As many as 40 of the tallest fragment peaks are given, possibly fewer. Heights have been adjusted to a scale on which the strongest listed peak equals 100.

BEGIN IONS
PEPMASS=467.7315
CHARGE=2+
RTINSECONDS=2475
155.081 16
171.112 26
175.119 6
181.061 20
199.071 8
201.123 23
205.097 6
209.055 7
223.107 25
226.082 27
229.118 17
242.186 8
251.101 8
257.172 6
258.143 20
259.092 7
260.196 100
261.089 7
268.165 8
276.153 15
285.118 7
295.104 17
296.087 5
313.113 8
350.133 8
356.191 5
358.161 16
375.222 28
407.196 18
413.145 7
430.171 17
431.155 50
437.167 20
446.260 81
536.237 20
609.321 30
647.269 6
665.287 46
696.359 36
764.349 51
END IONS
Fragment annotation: 764.35 is y6, 665.29 is y5, 171.11 is b2, 258.14 is y2-H2O, 536.24 is y4, 407.20 is y3, 358.16 is int VEE, 276.15 is y2, 242.19 is a3, 647.27 is y5-H2O
Plausible peptides:
- AVVEEMEK: 0.99
Mods: none | Elemental formula: C39H67N9O15S | Monoisotopic mass: 933.4477 Da | Error: +0.8 ppm | Cleavages seen: 5 of 7 | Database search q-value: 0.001 | Measured neutral mass: 933.448 Da

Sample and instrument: Source species: Pseudomonas aeruginosa PAO1. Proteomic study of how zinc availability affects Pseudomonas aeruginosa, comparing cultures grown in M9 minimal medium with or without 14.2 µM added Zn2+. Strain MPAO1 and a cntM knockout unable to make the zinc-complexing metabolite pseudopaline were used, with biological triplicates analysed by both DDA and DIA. Sample details: material: cells; medium: M9 minimal medium; time: 16 h (mid-log phase). Protease used: trypsin. Instrument for these spectra: Q Exactive.